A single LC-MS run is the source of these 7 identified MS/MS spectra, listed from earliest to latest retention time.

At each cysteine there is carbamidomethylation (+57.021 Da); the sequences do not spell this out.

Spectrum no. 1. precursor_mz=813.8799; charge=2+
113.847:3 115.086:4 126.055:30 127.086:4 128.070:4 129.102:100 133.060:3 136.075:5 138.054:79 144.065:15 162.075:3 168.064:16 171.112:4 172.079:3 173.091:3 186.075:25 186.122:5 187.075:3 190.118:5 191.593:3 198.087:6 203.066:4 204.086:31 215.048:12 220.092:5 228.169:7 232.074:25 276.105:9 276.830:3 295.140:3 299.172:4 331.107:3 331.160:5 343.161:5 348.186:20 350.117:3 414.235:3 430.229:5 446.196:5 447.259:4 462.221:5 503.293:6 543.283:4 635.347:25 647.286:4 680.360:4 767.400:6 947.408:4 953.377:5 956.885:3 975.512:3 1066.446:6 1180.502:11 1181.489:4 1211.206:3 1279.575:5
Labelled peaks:
- y1 +N, 133.060
- y2 +S, 220.092
- y3 +K, 348.186
- y4 +V, 447.259
- b2 +AC, 232.074
- b9, 953.377
- b10 +I, 1066.446
- b11 +N, 1180.502
- b12 +V, 1279.575
- y2-NH3, 203.066
- y3-NH3, 331.160
- y4-NH3, 430.229
- y5-H2O, 543.283
- imm(Y), 136.075
Potential peptides:
1. ACGSYNGKDINVKSN (very high)
Chemical formula: C66H107N21O25S
Matched intensity: 18%
Bonds covered: 7 of 14
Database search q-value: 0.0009
Species: Bacillus subtilis
Residues whose order the peaks leave open: A1-C2, G3-D9

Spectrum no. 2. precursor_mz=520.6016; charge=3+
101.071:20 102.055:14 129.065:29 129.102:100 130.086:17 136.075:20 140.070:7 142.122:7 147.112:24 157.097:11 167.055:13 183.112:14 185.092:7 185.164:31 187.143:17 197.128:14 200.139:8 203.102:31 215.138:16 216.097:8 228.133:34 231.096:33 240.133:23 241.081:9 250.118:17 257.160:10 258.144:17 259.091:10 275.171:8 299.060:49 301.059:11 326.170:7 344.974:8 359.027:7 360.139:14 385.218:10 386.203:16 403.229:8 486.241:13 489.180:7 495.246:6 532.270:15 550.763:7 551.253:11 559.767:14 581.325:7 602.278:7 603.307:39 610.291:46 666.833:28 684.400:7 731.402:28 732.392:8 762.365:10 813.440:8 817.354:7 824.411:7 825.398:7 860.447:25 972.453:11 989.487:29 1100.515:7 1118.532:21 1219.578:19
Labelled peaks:
- y1 +K, 147.112
- y2 +Q, 275.171
- y3 +Q, 403.229
- y4 +E, 532.270
- y5 +A, 603.307
- y6 +K, 731.402
- y7 +E, 860.447
- y8 +E, 989.487
- y8++, 495.246
- y9 +E, 1118.532
- y9++, 559.767
- y10 +T, 1219.578
- y10++, 610.291
- y11++ +I, 666.833
- b2 +AG, 129.065
- b3 +V, 228.133
- y1-H2O, 129.102
- y1-NH3, 130.086
- y2-H2O, 257.160
- y2-NH3, 258.144
- y3-H2O, 385.218
- y3-NH3, 386.203
- y8-NH3, 972.453
- y8-H2O++, 486.241
- y9-H2O, 1100.515
- y9-H2O++, 550.763
- y9-NH3++, 551.253
- a2, 101.071
- a3, 200.139
- internal GV, 157.097
- internal IT-CO, 187.143
- internal IT-H2O, 197.128
- internal TE-CO, 203.102
- internal IT, 215.138
- internal TE, 231.096
- internal EE-H2O, 241.081
- internal EE, 259.091
- internal TEE, 360.139
- internal TEEE, 489.180
- imm(E), 102.055
Potential peptides:
1. AGVITEEEKAEQQK (very high)
Chemical formula: C65H110N18O26
Matched intensity: 73%
Bonds covered: 12 of 13
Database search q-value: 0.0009
Species: Bacillus subtilis
Residues whose order the peaks leave open: A1-G2

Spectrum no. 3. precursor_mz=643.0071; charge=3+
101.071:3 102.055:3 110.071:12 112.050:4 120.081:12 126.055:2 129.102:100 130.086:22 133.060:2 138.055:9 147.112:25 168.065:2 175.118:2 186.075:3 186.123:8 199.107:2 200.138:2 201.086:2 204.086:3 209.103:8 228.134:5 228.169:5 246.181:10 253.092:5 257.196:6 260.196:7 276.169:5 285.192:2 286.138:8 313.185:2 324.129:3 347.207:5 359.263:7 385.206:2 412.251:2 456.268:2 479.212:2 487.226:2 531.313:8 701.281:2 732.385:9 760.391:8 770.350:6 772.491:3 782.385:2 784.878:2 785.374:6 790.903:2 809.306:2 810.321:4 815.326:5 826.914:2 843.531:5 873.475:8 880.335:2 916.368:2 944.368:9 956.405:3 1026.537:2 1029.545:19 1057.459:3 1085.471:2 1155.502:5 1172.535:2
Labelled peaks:
- y1 +K, 147.112
- y2 +V, 246.181
- y3 +I, 359.263
- y5 +GD, 531.313
- y7 +KI, 772.491
- y8 +A, 843.531
- y14++, 790.903
- b2 +FK, 276.169
- b3 +A, 347.207
- b10, 1155.502
- b14++, 784.878
- y1-H2O, 129.102
- y1-NH3, 130.086
- y2-H2O, 228.169
- y14-NH3++, 782.385
- internal IGD, 286.138
- internal AHD, 324.129
- internal GDIV, 385.206
- imm(Q), 101.071
- imm(E), 102.055
- imm(H), 110.071
- imm(F), 120.081
Potential peptides:
1. FKAHDENNQAKIGDIVK (very high)
Chemical formula: C84H135N25O27
Matched intensity: 57%
Bonds covered: 8 of 16
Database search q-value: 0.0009
Species: Bacillus subtilis
Residues whose order the peaks leave open: F1-K2, H4-Q9, K11-I12, G13-D14

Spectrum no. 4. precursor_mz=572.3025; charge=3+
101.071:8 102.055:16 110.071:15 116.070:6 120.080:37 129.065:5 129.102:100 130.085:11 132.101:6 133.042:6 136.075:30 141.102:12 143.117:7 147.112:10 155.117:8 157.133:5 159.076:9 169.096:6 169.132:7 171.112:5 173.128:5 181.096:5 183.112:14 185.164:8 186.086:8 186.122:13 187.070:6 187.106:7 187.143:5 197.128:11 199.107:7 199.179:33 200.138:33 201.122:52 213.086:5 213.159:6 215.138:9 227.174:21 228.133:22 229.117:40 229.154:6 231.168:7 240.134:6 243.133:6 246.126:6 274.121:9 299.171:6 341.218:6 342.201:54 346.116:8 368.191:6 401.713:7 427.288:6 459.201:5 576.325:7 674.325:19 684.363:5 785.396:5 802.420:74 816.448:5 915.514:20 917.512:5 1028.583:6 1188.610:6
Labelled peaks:
- y1 +K, 147.112
- y4 +LCR, 576.325
- y6 +PE, 802.420
- y6++, 401.713
- y8 +LI, 1028.583
- y9 +C, 1188.610
- b2 +VE, 229.117
- b3 +I, 342.201
- y1-H2O, 129.102
- y1-NH3, 130.085
- y6-NH3, 785.396
- a2, 201.122
- internal IGQ, 299.171
- internal GQC, 346.116
- internal IGQC, 459.201
- imm(Q), 101.071
- imm(E), 102.055
- imm(C(cam)), 133.042
Potential peptides:
1. VEIGQCLIPELCRK (very high)
Chemical formula: C73H127N21O22S2
Matched intensity: 46%
Bonds covered: 7 of 13
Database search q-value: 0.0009
Species: Bacillus subtilis
Residues whose order the peaks leave open: V1-E2, G4-Q5, P9-E10, L11-R13

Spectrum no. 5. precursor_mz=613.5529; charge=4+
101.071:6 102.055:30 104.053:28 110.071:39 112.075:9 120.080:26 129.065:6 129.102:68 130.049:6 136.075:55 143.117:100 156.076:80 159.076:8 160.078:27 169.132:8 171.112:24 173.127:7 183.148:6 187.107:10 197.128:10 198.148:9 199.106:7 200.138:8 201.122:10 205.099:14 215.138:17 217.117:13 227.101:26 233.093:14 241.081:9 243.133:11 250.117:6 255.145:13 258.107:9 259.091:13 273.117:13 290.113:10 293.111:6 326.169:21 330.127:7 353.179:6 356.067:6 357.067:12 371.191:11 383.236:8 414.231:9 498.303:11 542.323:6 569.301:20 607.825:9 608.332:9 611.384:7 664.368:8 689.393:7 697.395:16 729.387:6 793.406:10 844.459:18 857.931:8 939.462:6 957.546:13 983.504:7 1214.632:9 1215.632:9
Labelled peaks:
- y1 +H, 156.076
- y2 +V, 255.145
- y3 +K, 383.236
- y5 +GE, 569.301
- y6 +K, 697.395
- y7 +F, 844.459
- y8 +L, 957.546
- y10++ +EQ, 607.825
- y11++ +I, 664.368
- y13++ +EE, 793.406
- y14++ +E, 857.931
- y15++ +Y, 939.462
- b2 +GI, 171.112
- a2, 143.117
- internal TG, 159.076
- internal MT-CO, 205.099
- internal EI-CO, 215.138
- internal MT, 233.093
- internal EE-H2O, 241.081
- internal EI, 243.133
- internal EQ, 258.107
- internal EE, 259.091
- internal TGN, 273.117
- internal MTG, 290.113
- internal YE, 293.111
- internal IEQ-H2O, 353.179
- internal IEQ, 371.191
- internal GEKV, 414.231
- imm(Q), 101.071
- imm(E), 102.055
- imm(M), 104.053
- imm(H), 110.071
- imm(F), 120.080
- imm(Y), 136.075
- y10++ isotope, 608.332
Potential peptides:
1. GIMTGNYEEEIEQLFKGEKVH (very high)
Chemical formula: C108H167N27O36S
Matched intensity: 66%
Bonds covered: 13 of 20
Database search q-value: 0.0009
Species: Bacillus subtilis
Residues whose order the peaks leave open: G1-I2, M3-N6, E12-Q13, G17-E18

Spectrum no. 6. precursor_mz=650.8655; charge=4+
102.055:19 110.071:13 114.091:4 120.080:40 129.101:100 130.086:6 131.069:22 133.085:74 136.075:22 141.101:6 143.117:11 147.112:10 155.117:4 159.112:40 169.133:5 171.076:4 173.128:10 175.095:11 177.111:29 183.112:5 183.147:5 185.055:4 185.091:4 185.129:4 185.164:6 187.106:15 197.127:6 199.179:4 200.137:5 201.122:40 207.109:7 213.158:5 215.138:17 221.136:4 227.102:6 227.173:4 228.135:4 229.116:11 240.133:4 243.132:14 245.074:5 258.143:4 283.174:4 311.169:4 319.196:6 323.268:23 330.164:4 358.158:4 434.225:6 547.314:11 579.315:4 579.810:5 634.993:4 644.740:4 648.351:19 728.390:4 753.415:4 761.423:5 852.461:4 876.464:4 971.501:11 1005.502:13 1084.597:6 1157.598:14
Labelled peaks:
- y1 +K, 147.112
- y3 +TA, 319.196
- y4 +D, 434.225
- y5 +L, 547.314
- y6 +T, 648.351
- y8 +DL, 876.464
- y9 +E, 1005.502
- b2 +SV, 187.106
- b11, 1157.598
- b11++, 579.315
- y1-H2O, 129.101
- y1-NH3, 130.086
- y2-H2O, 200.137
- y2-NH3, 201.122
- a2, 159.112
- internal DLT, 330.164
- internal LED, 358.158
- imm(E), 102.055
Potential peptides:
1. SVLSSKVIDNNIIVLEDLTLDTAK (high)
Chemical formula: C114H198N28O40
Matched intensity: 41%
Bonds covered: 9 of 23
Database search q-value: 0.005
Species: Bacillus subtilis
Residues whose order the peaks leave open: S1-V2, L3-N11, I12-L15, D17-L18, T22-A23

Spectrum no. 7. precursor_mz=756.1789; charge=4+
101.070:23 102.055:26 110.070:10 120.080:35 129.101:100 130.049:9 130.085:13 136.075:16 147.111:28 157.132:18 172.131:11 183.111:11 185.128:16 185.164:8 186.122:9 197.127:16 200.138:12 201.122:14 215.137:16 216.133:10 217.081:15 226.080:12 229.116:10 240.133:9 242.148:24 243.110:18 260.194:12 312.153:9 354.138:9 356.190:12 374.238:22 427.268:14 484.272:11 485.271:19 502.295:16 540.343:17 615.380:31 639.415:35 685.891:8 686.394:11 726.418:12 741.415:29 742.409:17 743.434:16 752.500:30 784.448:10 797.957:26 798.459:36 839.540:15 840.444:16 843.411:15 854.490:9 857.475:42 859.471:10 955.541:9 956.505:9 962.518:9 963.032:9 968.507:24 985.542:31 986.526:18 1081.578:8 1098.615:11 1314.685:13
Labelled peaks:
- y1 +K, 147.111
- y2 +L, 260.194
- y3 +N, 374.238
- y4 +Q, 502.295
- y5 +L, 615.380
- y6 +Q, 743.434
- y7 +N, 857.475
- y8 +Q, 985.542
- y9 +I, 1098.615
- y11 +SE, 1314.685
- b2 +LA, 185.128
- b3 +G, 242.148
- b5 +GK, 427.268
- b6 +L, 540.343
- b7 +V, 639.415
- b8 +L, 752.500
- b9 +S, 839.540
- b15++, 741.415
- b16++ +I, 797.957
- b17++ +I, 854.490
- b19++ +SE, 962.518
- y1-H2O, 129.101
- y1-NH3, 130.085
- y4-NH3, 485.271
- y6-NH3, 726.418
- y7-NH3, 840.444
- y8-NH3, 968.507
- y9-NH3, 1081.578
- a2, 157.132
- internal LS-H2O, 183.111
- internal GK, 186.122
- internal LS, 201.122
- internal SK, 216.133
- internal SE, 217.081
- internal IQN, 356.190
- internal EQII, 484.272
- imm(Q), 101.070
- imm(E), 102.055
- b16++ isotope, 798.459
Potential peptides:
1. LAGGKLVLSKEGAEQIISEIQNQLQNLK (very high)
Chemical formula: C132H229N37O43
Matched intensity: 72%
Bonds covered: 19 of 27
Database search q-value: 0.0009
Species: Bacillus subtilis
Residues whose order the peaks leave open: L1-A2, G4-K5, K10-Q15, S18-E19

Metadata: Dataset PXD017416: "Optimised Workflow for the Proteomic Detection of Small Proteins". Sampled organism(s): Bacillus subtilis subsp. subtilis str. 168. It compares small protein enrichment on small-pore solid phase material, alternative proteases to trypsin (Lys-C, Arg-C, chymotrypsin) and a proteogenomic search database, and applies the protocol to cells grown under 14 conditions. Sample conditions: strain: 168 trp+; material: cells (intracellular proteins); extract: Lys-C digest; method: Q Exactive, HCD. Proteolysis was carried out with trypsin. Ion dissociation was performed by HCD.